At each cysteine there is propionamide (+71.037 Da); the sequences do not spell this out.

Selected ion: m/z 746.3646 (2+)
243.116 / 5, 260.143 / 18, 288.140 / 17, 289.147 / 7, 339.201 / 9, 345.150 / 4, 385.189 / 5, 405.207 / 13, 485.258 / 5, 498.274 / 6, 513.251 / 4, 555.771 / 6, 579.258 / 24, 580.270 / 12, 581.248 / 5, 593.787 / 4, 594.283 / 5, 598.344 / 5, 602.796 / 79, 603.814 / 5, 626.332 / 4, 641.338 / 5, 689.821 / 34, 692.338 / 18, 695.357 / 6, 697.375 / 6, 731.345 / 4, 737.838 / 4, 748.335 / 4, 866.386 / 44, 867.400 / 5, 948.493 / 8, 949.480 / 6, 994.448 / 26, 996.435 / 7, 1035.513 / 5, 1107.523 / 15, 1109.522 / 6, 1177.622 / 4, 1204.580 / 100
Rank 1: ICPLQCICTER
Est. probability: 0.99
Elemental formula: C61H106N18O19S3
Theoretical neutral mass: 1490.7044 Da
Mass error: +6.9 ppm
Matched intensity: 78%
Bond coverage: 8 of 10
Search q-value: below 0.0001
Observed mass: 1490.715 Da
Peptide ends: one end was not made by the enzyme
Order not fixed by the main ion series: T9-R11
Matched peaks: 1204.580 -> y9, 602.796 -> y9++, 866.386 -> y6, 689.821 -> y10++, 994.448 -> y7, 579.258 -> y4, 260.143 -> a2, 692.338 -> y5, 288.140 -> b2, 1107.523 -> y8, 405.207 -> y3, 339.201 -> int(PLQ), 498.274 -> b4, 385.189 -> b3, 594.283 -> y9-NH3++, 593.787 -> y9-H2O++, 626.332 -> b5, 513.251 -> int(CPLQ), 737.838 -> precursor-NH3++

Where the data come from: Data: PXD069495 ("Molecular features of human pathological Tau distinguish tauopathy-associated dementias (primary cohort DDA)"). The sample was obtained from Homo sapiens. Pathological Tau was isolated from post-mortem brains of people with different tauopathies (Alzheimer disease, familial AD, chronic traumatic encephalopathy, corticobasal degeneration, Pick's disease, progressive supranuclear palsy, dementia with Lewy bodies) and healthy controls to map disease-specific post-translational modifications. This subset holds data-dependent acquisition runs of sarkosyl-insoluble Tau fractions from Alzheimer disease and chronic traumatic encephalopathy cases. Conditions of this sample: material: cerebral cortex; clinical group: Alzheimer disease; extract: sarkosyl-insoluble fraction. Enzyme used for proteolysis: trypsin. The measurements were made on timsTOF Pro.